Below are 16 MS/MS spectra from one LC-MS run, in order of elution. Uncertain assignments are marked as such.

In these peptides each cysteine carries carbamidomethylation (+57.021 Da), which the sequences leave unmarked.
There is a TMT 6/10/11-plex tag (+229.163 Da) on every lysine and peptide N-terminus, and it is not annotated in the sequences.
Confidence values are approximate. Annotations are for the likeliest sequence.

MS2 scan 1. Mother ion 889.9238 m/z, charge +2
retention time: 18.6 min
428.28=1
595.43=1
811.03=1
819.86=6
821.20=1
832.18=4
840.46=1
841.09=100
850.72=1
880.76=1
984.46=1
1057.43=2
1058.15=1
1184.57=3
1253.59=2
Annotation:
- parent-H3PO4++, 841.09
- b10, 1184.57
- b11-H3PO4, 1253.59
- y3, 428.28
- b8, 984.46
Proposed sequence: AQGPSGQEAES[+79.9663]PRR [uncertain]

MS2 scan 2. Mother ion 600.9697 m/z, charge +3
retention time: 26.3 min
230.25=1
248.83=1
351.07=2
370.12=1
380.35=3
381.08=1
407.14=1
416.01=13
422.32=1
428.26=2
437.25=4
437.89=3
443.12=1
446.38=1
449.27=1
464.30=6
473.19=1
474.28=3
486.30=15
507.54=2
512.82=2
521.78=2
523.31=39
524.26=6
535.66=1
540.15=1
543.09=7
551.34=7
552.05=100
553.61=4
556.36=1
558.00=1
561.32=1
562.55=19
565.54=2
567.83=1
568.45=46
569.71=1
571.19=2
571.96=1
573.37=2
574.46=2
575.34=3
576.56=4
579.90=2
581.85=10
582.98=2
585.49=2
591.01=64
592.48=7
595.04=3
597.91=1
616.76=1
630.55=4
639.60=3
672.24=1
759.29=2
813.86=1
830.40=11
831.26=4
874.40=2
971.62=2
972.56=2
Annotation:
- b11-H3PO4++, 591.01
- parent-H3PO4+++, 568.45
- y5, 523.31
- y9++, 486.30
- b7++, 416.01
- b7, 830.40
- y5 isotope, 524.26
- b8++, 464.30
- y9-H3PO4++, 437.25
- b7 isotope, 831.26
- parent-H2O+++, 595.04
- b12-H3PO4++, 639.60
- y10++, 521.78
- y8, 874.40
Proposed sequence: RGSSAAAPPSS[+79.9663]PPPGR [secure]

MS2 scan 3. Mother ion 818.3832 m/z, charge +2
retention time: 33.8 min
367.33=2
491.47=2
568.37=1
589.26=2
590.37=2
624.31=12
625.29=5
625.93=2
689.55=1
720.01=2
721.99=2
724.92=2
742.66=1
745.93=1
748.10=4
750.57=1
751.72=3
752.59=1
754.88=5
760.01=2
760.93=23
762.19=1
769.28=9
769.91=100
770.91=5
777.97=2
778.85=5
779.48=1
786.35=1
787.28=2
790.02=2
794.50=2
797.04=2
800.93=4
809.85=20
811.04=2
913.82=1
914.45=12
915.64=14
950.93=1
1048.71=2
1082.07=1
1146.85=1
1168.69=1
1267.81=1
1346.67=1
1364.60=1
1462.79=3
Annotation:
- b4-H3PO4, 624.31
- y8, 914.45
- parent-H3PO4++, 769.28
- b4-H3PO4 isotope, 625.29
- b8-H3PO4, 1048.71
- y5, 589.26
Proposed sequence: HTSS[+79.9663]PEVVAEDR [probable]; HTS[+79.9663]SPEVVAEDR [outside chance]

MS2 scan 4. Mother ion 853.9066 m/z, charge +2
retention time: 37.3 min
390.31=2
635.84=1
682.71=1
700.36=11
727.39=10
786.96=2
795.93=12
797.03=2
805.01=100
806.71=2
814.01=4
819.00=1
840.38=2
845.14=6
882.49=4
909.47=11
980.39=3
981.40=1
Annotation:
- parent-H3PO4++, 805.01
- b7-H3PO4, 909.47
- y6, 700.36
- b5, 727.39
- parent-H2O++, 845.14
- y8-H3PO4, 882.49
- y8, 980.39
- y8 isotope, 981.40
Proposed sequence: SHTGDLS[+79.9663]PNVQSR [probable]

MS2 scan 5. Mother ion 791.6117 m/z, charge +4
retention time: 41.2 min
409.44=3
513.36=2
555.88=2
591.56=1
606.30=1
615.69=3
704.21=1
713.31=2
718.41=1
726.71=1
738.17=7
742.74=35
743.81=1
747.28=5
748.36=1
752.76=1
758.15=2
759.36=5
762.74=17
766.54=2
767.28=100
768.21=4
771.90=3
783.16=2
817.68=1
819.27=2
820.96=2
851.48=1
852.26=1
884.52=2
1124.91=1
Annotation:
- parent-H3PO4++++, 767.28
- b9++, 762.74
- b3++, 409.44
- y9-H3PO4++, 771.90
- y6++, 615.69
- y9++, 820.96
Proposed sequence: KDDS[+79.9663]HSAEDS[+79.9663]EDEKDDHK [uncertain]; KDDSHS[+79.9663]AEDS[+79.9663]EDEKDDHK [uncertain]

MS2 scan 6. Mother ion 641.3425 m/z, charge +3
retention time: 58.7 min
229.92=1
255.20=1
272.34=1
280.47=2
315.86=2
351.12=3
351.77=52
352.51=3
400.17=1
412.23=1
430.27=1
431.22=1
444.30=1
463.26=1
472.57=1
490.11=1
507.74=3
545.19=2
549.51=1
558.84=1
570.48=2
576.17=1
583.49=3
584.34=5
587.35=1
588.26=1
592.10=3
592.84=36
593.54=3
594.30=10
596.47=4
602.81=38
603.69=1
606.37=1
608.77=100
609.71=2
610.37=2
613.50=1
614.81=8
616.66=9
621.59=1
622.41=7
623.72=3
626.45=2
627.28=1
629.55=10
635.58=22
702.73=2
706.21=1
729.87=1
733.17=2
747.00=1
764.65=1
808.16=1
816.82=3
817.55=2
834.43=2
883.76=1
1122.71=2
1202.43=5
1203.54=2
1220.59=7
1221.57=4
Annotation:
- parent-H3PO4+++, 608.77
- b2++, 351.77
- b7-H3PO4++, 592.84
- parent-H2O+++, 635.58
- y6-H2O, 622.41
- y11, 1220.59
- y11 isotope, 1221.57
- b5++, 507.74
- y11-H3PO4, 1122.71
Proposed sequence: KDPSQTS[+79.9663]PLGTPR [favoured]; KDPSQT[+79.9663]SPLGTPR [outside chance]

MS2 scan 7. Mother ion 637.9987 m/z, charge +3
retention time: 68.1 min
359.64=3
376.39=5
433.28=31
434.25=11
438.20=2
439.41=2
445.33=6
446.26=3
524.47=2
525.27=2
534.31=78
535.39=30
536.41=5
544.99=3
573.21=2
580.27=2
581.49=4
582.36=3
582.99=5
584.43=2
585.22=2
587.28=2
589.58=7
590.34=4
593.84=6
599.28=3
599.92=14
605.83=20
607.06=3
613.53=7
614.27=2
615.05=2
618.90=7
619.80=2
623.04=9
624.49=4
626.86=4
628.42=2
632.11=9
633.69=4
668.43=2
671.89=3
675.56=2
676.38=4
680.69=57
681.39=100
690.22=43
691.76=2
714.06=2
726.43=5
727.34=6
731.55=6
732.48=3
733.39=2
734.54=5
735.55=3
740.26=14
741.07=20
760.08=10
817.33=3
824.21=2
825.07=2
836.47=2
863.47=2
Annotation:
- y3, 534.31
- b10++, 690.22
- y2, 433.28
- y3 isotope, 535.39
- parent-H3PO4+++, 605.83
- b11++, 740.26
- y2 isotope, 434.25
- b12-H2O++, 760.08
- b2, 445.33
- b5-H3PO4, 726.43
- y1, 376.39
- y8++, 544.99
Proposed sequence: SQPTT[+79.9663]PQETVTGK [favoured]; SQPT[+79.9663]TPQETVTGK [outside chance]

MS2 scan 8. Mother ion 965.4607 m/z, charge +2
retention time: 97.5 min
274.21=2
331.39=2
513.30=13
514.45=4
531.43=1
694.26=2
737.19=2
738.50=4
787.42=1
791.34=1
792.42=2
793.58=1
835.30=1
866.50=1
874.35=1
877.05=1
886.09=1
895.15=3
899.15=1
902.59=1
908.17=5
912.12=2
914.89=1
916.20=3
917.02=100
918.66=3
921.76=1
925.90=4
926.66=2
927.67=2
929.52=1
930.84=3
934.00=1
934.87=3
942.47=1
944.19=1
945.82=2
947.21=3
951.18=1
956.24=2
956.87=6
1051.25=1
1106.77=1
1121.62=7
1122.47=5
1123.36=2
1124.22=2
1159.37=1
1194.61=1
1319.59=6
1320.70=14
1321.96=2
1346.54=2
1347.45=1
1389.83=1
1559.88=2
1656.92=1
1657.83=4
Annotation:
- b3-H3PO4, 513.30
- y10, 1121.62
- y12, 1319.59
- y10 isotope, 1122.47
- b3-H3PO4 isotope, 514.45
- b14-H3PO4, 1657.83
- b5-NH3, 792.42
- y2, 274.21
- b5-NH3 isotope, 793.58
Proposed sequence: TLS[+79.9663]PTPSAEGYQDVR [probable]

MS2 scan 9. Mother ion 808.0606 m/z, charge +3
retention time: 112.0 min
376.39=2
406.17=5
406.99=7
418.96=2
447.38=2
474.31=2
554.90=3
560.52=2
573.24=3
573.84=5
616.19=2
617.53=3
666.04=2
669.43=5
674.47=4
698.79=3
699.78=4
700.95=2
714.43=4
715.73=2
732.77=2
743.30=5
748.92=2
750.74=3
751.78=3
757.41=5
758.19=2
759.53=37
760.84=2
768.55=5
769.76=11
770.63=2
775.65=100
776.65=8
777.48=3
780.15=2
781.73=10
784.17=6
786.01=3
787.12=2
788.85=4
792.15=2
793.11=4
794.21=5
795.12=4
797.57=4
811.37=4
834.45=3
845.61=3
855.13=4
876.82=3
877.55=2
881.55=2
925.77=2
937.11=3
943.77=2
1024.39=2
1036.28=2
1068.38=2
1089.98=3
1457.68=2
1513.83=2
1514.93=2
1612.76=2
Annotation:
- parent-H3PO4+++, 775.65
- b12-H3PO4++, 757.41
- y5, 714.43
- y11++, 674.47
- y6, 811.37
- y4, 617.53
- b3, 573.24
- y15-H3PO4++, 876.82
- b12-H3PO4, 1513.83
- y3, 560.52
- b12-H3PO4 isotope, 1514.93
Proposed sequence: DLDGS[+79.9663]YDQLTGHPPGPSK [probable]; DLDGSYDQLT[+79.9663]GHPPGPSK [outside chance]

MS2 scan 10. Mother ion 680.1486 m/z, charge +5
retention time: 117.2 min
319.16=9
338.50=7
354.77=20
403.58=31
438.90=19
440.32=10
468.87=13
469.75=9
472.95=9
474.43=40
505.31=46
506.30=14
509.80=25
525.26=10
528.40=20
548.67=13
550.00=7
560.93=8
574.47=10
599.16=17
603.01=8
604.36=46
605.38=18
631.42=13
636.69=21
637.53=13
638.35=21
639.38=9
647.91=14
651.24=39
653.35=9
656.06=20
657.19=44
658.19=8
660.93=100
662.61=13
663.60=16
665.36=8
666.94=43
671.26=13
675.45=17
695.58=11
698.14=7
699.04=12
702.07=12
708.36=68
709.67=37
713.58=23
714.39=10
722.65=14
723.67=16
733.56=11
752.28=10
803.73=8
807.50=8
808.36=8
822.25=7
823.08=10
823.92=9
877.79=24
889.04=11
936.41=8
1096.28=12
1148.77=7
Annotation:
- parent-H3PO4^5, 660.93
- b6, 708.36
- y3, 604.36
- y2, 505.31
- b9++, 474.43
- y15++, 877.79
- y3 isotope, 605.38
- y4, 675.45
- y2 isotope, 506.30
- b16++, 822.25
- y4++, 338.50
Proposed sequence: APAPAAPAAAEPQAEAPAAAASSEQS[+79.9663]VAVKE [uncertain]; APAPAAPAAAEPQAEAPAAAAS[+79.9663]SEQSVAVKE [outside chance]; APAPAAPAAAEPQAEAPAAAASS[+79.9663]EQSVAVKE [outside chance]

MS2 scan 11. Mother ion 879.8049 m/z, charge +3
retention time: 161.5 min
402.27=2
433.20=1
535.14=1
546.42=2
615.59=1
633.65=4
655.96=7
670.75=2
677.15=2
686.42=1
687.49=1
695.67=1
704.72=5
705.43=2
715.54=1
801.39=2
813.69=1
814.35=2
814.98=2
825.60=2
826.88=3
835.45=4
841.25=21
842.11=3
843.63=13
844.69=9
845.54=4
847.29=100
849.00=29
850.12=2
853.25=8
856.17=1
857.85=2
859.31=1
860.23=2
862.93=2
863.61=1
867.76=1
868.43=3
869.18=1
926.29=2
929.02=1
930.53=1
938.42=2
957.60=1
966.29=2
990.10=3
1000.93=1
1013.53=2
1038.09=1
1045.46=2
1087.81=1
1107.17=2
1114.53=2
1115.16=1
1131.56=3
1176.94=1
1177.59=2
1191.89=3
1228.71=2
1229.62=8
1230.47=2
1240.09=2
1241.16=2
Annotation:
- parent-H3PO4+++, 847.29
- b15-H3PO4++ or y14-H3PO4++, 849.00
- y6 or b7, 843.63
- b11, 1229.62
- y10-H3PO4++, 655.96
- y4, 633.65
- b20++, 1131.56
- y16+++, 670.75
- b11 isotope, 1230.47
- y3, 546.42
Proposed sequence: GDIGGLTSALDNQRS[+79.9663]PLSLGK [probable]; GDIGGLTSALDNQRSPLS[+79.9663]LGK [outside chance]

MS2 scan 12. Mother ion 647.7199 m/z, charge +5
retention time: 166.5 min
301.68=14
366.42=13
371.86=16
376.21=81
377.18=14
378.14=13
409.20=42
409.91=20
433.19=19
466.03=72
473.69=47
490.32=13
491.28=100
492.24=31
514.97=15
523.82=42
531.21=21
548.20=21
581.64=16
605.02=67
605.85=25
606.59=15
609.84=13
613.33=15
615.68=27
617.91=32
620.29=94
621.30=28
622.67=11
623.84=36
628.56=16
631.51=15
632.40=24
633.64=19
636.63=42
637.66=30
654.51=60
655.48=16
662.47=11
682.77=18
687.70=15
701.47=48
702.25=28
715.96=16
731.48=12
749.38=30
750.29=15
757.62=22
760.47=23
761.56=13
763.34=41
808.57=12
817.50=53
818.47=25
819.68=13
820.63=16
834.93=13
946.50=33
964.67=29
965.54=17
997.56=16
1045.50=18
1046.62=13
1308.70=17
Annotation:
- y2, 491.28
- y3, 620.29
- y1, 376.21
- b10++, 654.51
- b6, 817.50
- y10++, 701.47
- b6++, 409.20
- y9++, 617.91
- y2 isotope, 492.24
- y4, 749.38
- y16++, 964.67
- y3 isotope, 621.30
- b6 isotope, 818.47
- b4, 632.40
- b5, 760.47
- b3, 531.21
- b8, 1045.50
- y4 isotope, 750.29
- y1 isotope, 377.18
- b5 isotope, 761.56
- b8 isotope, 1046.62
- y12++, 808.57
Proposed sequence: TEATQGLDYVPSAGTIS[+79.9663]PTSSLEEDK [favoured]; TEATQGLDYVPSAGTISPTSS[+79.9663]LEEDK [outside chance]; TEATQGLDYVPSAGTISPTS[+79.9663]SLEEDK [outside chance]; TEATQGLDYVPSAGT[+79.9663]ISPTSSLEEDK [outside chance]

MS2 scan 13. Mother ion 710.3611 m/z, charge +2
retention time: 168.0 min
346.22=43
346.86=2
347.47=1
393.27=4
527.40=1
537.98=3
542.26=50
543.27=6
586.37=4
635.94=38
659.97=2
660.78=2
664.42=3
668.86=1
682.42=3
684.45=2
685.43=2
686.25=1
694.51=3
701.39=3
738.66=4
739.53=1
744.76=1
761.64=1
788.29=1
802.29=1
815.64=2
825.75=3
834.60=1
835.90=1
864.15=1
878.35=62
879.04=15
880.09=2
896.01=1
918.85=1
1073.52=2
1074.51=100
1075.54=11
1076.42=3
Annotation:
- b8, 1074.51
- b6, 878.35
- y5, 542.26
- y3, 346.22
- b8 isotope, 1075.54
- y5 isotope, 543.27
- y7, 738.66
- b4-H2O, 664.42
- parent-H2O++, 701.39
- b4, 682.42
- y7 isotope, 739.53
Proposed sequence: S[+79.9663]PTSPVPVPVM [uncertain]; SPTS[+79.9663]PVPVPVM [uncertain]; SPT[+79.9663]SPVPVPVM [outside chance]

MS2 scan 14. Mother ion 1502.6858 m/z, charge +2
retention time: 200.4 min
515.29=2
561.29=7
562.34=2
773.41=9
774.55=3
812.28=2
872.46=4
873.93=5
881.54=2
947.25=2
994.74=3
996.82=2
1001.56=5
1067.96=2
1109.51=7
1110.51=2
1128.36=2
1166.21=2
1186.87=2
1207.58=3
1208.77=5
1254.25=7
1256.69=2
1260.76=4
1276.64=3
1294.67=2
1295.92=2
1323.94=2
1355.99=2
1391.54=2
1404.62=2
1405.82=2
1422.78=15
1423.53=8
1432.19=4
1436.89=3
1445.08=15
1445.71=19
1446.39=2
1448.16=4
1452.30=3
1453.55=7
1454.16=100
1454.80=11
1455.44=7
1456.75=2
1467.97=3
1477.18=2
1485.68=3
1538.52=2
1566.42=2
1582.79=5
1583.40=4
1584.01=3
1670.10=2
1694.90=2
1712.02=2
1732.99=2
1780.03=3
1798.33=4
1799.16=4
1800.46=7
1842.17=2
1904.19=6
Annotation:
- parent-H3PO4++, 1454.16
- y12, 1422.78
- y7, 773.41
- b9-H3PO4, 1109.51
- y5, 561.29
- y22-H3PO4++, 1254.25
- y9, 1001.56
- b12, 1582.79
- y8, 872.46
- b9, 1207.58
- y11-NH3, 1276.64
- y7 isotope, 774.55
- b8-H3PO4, 994.74
- y5 isotope, 562.34
- b7-H3PO4, 881.54
- b10-H3PO4, 1256.69
- y12-H2O, 1404.62
- b9-H3PO4 isotope, 1110.51
- y12-H2O isotope, 1405.82
Proposed sequence: GLPSNNS[+79.9663]LDFLDEEYEVPDLDGTR [probable]; GLPS[+79.9663]NNSLDFLDEEYEVPDLDGTR [outside chance]

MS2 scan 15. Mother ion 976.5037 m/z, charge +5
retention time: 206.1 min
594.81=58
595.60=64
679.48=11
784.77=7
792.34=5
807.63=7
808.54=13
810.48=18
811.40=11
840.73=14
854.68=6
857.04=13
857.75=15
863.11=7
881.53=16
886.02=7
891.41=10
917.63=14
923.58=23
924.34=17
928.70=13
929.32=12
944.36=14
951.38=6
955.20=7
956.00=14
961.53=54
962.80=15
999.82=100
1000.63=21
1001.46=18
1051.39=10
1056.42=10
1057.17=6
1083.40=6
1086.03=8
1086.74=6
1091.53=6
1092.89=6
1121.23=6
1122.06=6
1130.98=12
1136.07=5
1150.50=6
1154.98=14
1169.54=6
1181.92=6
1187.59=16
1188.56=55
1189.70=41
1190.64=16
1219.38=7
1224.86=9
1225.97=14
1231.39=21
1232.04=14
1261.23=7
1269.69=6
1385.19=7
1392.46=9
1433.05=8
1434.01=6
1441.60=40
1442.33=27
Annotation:
- y17++, 999.82
- y8++, 594.81
- y8, 1188.56
- y8 isotope, 1189.70
- b22++, 1441.60
- y5, 881.53
- b13++, 944.36
- b11++, 857.04
- b22-H3PO4++, 1392.46
- b16-H3PO4++, 1086.03
- b10++, 807.63
- y7, 1091.53
- b19++, 1269.69
Proposed sequence: SQQQKPEEEAVSSSQS[+79.9663]PTATEIPGPLGSGLMPPLPFFNK [uncertain]; SQQQKPEEEAVS[+79.9663]SSQSPTATEIPGPLGSGLMPPLPFFNK [outside chance]; SQQQKPEEEAVSSS[+79.9663]QSPTATEIPGPLGSGLMPPLPFFNK [outside chance]; SQQQKPEEEAVSS[+79.9663]SQSPTATEIPGPLGSGLMPPLPFFNK [outside chance]

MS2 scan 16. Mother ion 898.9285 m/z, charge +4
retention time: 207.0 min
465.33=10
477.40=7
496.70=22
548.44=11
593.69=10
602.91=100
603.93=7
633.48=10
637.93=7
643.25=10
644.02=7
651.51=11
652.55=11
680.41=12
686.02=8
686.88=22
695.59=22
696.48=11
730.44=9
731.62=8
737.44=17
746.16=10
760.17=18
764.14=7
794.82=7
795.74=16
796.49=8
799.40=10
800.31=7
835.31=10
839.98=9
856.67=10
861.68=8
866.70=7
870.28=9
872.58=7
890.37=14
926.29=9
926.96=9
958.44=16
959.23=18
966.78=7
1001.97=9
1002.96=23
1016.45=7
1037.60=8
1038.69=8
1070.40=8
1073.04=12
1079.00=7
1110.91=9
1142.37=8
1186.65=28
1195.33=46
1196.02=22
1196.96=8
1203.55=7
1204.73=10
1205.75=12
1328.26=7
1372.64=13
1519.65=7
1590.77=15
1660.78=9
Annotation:
- y9++, 602.91
- b19++, 1195.33
- b15++, 1002.96
- b9++, 686.88
- y4, 695.59
- y16++, 958.44
- b11, 1590.77
- b9, 1372.64
- y3, 548.44
- y10++, 652.55
- b8++, 651.51
- y4 isotope, 696.48
- y9, 1204.73
- y17++, 1001.97
- b5, 926.29
- b12-NH3, 1660.78
- y18++, 1037.60
- b8-H3PO4, 1203.55
- y2, 477.40
- b9-H3PO4++, 637.93
- b10, 1519.65
Proposed sequence: WNS[+79.9663]NDFIDAFASPTEVEGVPDPTVM[+15.9949]ATK [secure]

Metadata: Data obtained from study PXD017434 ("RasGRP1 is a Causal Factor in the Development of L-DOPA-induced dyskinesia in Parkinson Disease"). The origin of the sample is Mus musculus. Conditions of this sample: material: striatum; treatment: L-DOPA; extract: phosphopeptide enrichment (Fe-NTA). Protease: trypsin. Mass spectrometer Orbitrap Fusion, fragmentation CID. Fragment tolerance: 0.5 m/z.